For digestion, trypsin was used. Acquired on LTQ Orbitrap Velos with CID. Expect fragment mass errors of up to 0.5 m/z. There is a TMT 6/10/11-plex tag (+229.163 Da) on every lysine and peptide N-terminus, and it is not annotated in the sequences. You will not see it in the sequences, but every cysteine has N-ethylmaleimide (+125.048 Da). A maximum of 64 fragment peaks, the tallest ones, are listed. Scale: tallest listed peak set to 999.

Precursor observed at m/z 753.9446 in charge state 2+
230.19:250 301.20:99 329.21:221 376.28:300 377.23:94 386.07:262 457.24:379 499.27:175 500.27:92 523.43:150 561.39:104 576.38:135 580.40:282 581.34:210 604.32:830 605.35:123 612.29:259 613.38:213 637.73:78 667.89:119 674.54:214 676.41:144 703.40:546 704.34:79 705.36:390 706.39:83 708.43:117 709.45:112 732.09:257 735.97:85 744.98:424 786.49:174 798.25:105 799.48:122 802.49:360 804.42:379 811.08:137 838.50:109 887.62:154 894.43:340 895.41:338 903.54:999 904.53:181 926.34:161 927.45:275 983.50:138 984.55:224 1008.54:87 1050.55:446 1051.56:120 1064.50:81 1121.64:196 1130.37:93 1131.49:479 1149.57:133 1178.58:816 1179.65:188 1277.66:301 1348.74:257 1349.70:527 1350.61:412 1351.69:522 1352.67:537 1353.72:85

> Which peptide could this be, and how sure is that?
{"VGAFTVVCK": "99%"}

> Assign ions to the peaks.
376.28 is y1 | 703.40 is y3 | 802.49 is y4 | 1050.55 is y6 | 1121.64 is y7 | 561.39 is y7++ | 1178.58 is y8 | 329.21 is b1 | 386.07 is b2 | 457.24 is b3 | 705.36 is b5 | 804.42 is b6 | 1131.49 is b8 | 786.49 is b6-H2O | 301.20 is a1 | 604.32 is y2 or b4 | 903.54 is y5 or b7 | 744.98 is p-H2O++ | 377.23 is y1 isotope | 704.34 is y3 isotope | 706.39 is b5 isotope | 1051.56 is y6 isotope | 1179.65 is y8 isotope

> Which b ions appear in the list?
b1, b2, b3, b5, b6 and b8.